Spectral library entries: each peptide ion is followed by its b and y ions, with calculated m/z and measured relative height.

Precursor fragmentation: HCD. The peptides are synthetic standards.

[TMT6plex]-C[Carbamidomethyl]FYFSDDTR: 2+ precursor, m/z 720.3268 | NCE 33
175.119 : 8 y1; 276.167 : 100 y2; 390.201 : 11 b1; 391.194 : 10 y3; 537.269 : 8 b2
700.333 : 11 b3; 740.321 : 2 y6; 847.401 : 6 b4; 903.384 : 2 y7; 934.433 : 2 b5
1049.460 : 10 b6; 1050.453 : 7 y8; 1164.487 : 30 b7; 1265.535 : 1 b8

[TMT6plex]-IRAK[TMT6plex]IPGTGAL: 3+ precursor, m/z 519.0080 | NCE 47
132.102 : 100 y1; 203.139 : 28 y2; 250.181 : 11 b2++; 260.160 : 3 y3; 285.700 : 3 b3++
343.254 : 20 b1; 464.329 : 24 b4++; 499.355 : 16 b2; 515.282 : 15 y6; 520.871 : 16 b5++
569.397 : 9 b6++; 570.393 : 28 b3; 597.908 : 26 b7++; 606.885 : 4 y10++; 648.432 : 16 b8++
676.943 : 18 b9++; 712.461 : 5 b10++

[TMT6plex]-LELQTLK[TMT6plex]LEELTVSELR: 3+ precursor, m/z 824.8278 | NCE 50
175.119 : 74 y1; 288.203 : 64 y2; 343.254 : 49 b1; 417.246 : 3 y3; 472.297 : 100 b2
504.278 : 7 y4; 585.381 : 35 b3; 603.346 : 4 y5; 642.918 : 12 b7++; 699.460 : 5 b8++
704.394 : 5 y6; 713.440 : 38 b4; 763.982 : 9 b9++; 773.456 : 2 y11++; 814.487 : 33 b5
817.478 : 12 y7; 828.503 : 9 b10++; 927.571 : 13 b6; 946.520 : 8 y8; 1075.563 : 6 y9
1188.647 : 8 y10

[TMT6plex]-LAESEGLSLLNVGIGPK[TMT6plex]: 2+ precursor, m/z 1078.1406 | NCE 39
343.254 : 35 b1; 376.276 : 21 y1; 414.291 : 26 b2; 473.328 : 56 y2; 530.350 : 100 y3
543.334 : 36 b3; 630.366 : 16 b4; 643.434 : 16 y4; 700.456 : 50 y5; 759.409 : 25 b5
799.524 : 15 y6; 816.430 : 30 b6; 913.567 : 16 y7; 929.514 : 26 b7; 1016.546 : 28 b8
1026.651 : 8 y8; 1129.630 : 15 b9; 1139.735 : 4 y9; 1226.767 : 6 y10; 1242.714 : 14 b10
1356.757 : 17 b11; 1396.873 : 4 y12; 1455.826 : 8 b12; 1512.847 : 5 b13; 1525.915 : 1 y13
1612.947 : 2 y14; 1625.931 : 2 b14; 1682.953 : 1 b15

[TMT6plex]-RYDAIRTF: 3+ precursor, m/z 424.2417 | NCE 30
166.086 : 18 y1; 193.639 : 10 b1++; 267.134 : 6 y2; 275.171 : 3 b2++; 304.182 : 1 y5++
332.684 : 100 b3++; 368.203 : 14 b4++; 386.271 : 2 b1; 423.235 : 16 y3; 424.745 : 17 b5++
536.319 : 18 y4; 607.356 : 40 y5; 722.383 : 7 y6; 848.483 : 1 b5

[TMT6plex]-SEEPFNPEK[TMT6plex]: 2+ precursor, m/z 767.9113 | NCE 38
317.202 : 22 b1; 376.276 : 59 y1; 446.245 : 52 b2; 480.771 : 2 y6++; 505.318 : 6 y2
575.287 : 82 b3; 602.371 : 100 y3; 672.340 : 12 b4; 716.414 : 23 y4; 819.409 : 18 b5
863.482 : 6 y5; 933.452 : 39 b6; 960.535 : 41 y6; 1030.504 : 1 b7; 1089.578 : 5 y7
1159.547 : 6 b8; 1218.620 : 3 y8

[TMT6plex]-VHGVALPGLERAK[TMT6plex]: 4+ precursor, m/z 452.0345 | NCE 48
233.652 : 100 b2++; 262.163 : 50 b3++; 302.211 : 5 y3++; 311.697 : 7 b4++; 329.239 : 51 b1
347.216 : 3 b5++; 366.732 : 1 y4++; 376.276 : 9 y1; 423.274 : 1 y5++; 447.313 : 11 y2
451.785 : 8 y6++; 452.284 : 4 b7++; 466.298 : 12 b2; 500.311 : 14 y7++; 523.319 : 30 b3
592.372 : 1 y9++; 622.387 : 6 b4; 693.424 : 2 b5; 715.427 : 3 b12++; 999.615 : 1 y7

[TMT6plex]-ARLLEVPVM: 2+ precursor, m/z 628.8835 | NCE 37
150.058 : 6 y1; 249.127 : 8 y2; 342.242 : 4 b4++; 346.180 : 20 y3; 406.763 : 70 b5++
445.248 : 1 y4; 456.297 : 35 b6++; 457.308 : 3 b2; 504.824 : 100 b7++; 554.358 : 28 b8++
683.477 : 4 b4; 812.519 : 82 b5; 911.588 : 46 b6; 1107.709 : 4 b8

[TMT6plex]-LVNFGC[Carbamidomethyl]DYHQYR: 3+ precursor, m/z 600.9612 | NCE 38
175.119 : 20 y1; 302.154 : 34 y4++; 338.182 : 20 y2; 343.254 : 40 b1; 383.685 : 10 y5++
441.199 : 3 y6++; 442.323 : 43 b2; 466.241 : 42 y3; 521.214 : 4 y7++; 549.725 : 5 y8++
556.366 : 100 b3; 603.300 : 40 y4; 623.259 : 2 y9++; 668.321 : 2 b9++; 703.434 : 14 b4
732.351 : 2 b10++; 760.456 : 19 b5; 766.363 : 25 y5; 881.390 : 16 y6; 920.486 : 2 b6
1035.513 : 19 b7; 1041.421 : 10 y7; 1098.442 : 11 y8; 1198.576 : 4 b8; 1245.511 : 2 y9
1359.553 : 1 y10